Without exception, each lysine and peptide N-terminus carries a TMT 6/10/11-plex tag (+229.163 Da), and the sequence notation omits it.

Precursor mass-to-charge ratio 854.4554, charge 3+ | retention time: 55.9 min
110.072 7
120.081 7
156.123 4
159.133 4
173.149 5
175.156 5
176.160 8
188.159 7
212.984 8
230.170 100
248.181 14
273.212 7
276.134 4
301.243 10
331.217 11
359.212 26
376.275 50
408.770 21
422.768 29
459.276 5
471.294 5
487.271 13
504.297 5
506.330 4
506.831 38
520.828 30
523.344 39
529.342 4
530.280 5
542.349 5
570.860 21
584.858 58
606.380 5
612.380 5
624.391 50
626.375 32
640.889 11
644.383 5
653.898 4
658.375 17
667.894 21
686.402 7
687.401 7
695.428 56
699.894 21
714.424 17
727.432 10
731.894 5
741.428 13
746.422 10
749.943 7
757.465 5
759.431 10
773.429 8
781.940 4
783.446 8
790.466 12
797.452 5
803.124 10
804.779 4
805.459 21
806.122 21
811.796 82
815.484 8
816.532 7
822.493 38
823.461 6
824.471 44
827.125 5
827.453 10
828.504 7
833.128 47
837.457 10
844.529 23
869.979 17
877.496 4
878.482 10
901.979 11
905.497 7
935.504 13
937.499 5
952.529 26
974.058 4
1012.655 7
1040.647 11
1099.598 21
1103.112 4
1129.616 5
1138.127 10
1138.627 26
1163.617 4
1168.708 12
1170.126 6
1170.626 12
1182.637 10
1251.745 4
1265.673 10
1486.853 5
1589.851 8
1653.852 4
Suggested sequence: EQKPVQM(+15.99)M(+15.99)FQEATFK [0.99]
Chemical formula: C106[13C]12H188N23[15N]3O32S2 | Intensity explained: 49% | Protein match: Serpin B8 (SERPINB9, A0A9L0RGU0) | Protein's organism: Equus caballus | Observed mass: 2560.344 Da
What each peak is: imm(F) = 120.081 | whole tag = 230.170 | a1+ = 331.217 | b1+ = 359.212 | y1+ = 376.275 | b3++ = 422.768 | a2+ = 459.276 | b4++ = 471.294 | b2+ = 487.271 | b5++ = 520.828 | y2+ = 523.344 | b6++ = 584.858 | y3-H2O+ = 606.380 | y3+ = 624.391 | b7++ = 658.375 | y4+ = 695.428 | b8++ = 731.894 | a3+ = 816.532 | y5+ = 824.471 | parent-CH4SO+++ = 833.128 | b3+ = 844.529 | y6-NH3+ = 935.504 | y6+ = 952.529 | a5+ = 1012.655 | b5+ = 1040.647 | y7+ = 1099.598 | b6+ = 1168.708 | y8-CH4SO+ = 1182.637 | b7-CH4SO+ = 1251.745 | y12-CH4SO+ = 1653.852

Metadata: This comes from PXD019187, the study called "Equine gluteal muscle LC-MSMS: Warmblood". The sample was obtained from Equus caballus. Conditions of this sample: strain: Warmblood; material: gluteus medius muscle; mixed groups: myofibrillar myopathy and control horses in one TMT10 set; extract: RIPA buffer protein extract, tryptic peptides. The digesting enzyme was trypsin. Instrument for these spectra: Q Exactive HF.